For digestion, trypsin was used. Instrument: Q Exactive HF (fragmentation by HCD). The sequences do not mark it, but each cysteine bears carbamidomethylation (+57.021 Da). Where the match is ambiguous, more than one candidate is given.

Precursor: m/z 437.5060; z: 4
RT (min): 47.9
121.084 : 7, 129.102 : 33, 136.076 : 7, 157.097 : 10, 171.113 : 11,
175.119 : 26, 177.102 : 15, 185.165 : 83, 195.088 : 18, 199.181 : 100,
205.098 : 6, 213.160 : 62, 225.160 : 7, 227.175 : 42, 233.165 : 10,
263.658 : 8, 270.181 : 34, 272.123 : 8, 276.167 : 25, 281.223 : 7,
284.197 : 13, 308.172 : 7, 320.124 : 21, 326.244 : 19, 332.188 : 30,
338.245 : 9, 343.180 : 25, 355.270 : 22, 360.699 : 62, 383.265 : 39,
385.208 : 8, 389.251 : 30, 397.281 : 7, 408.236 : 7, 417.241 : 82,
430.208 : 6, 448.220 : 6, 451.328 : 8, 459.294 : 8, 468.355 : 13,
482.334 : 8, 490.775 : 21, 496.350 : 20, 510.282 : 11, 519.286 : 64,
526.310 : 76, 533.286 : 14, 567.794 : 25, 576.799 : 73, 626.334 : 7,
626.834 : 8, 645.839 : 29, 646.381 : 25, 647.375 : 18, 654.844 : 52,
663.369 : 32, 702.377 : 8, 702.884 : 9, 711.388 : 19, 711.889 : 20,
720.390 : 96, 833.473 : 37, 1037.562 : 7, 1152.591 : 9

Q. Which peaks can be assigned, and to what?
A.
m/z 129.102: internal GV-CO
m/z 157.097: internal GV
m/z 171.113: internal LG
m/z 175.119: y1+
m/z 177.102: internal GF-CO
m/z 185.165: a2+
m/z 195.088: internal GH
m/z 199.181: internal LI-CO
m/z 205.098: internal GF
m/z 213.160: b2+
m/z 227.175: internal LI
m/z 263.658: y4++
m/z 270.181: internal LGV
m/z 272.123: internal GVN[Deamidated]
m/z 276.167: y2+
m/z 284.197: internal ILG
m/z 308.172: internal IGH
m/z 320.124: internal N[Deamidated]GF
m/z 326.244: b3+
m/z 332.188: y5++
m/z 360.699: y6++
m/z 383.265: internal ILGV
m/z 385.208: internal LGVN[Deamidated]
m/z 389.251: y3+
m/z 397.281: internal LILG
m/z 408.236: y7-H2O++
m/z 417.241: y7++
m/z 468.355: a5+
m/z 490.775: y8++
m/z 496.350: b5+
m/z 510.282: y9-H2O++
m/z 519.286: y9++
m/z 526.310: y4+
m/z 567.794: y10-H2O++
m/z 576.799: y10++
m/z 626.334: y11++
m/z 626.834: y11++ M+1
m/z 645.839: y12-H2O++
m/z 654.844: y12++
m/z 663.369: y5+
m/z 702.377: y6-H2O+
m/z 711.388: y13++
m/z 711.889: y13++ M+1
m/z 720.390: y6+
m/z 833.473: y7+
m/z 1037.562: y9+
m/z 1152.591: y10+

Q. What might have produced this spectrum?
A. VLILGVN[Deamidated]GFIGHHLTR, probability 99%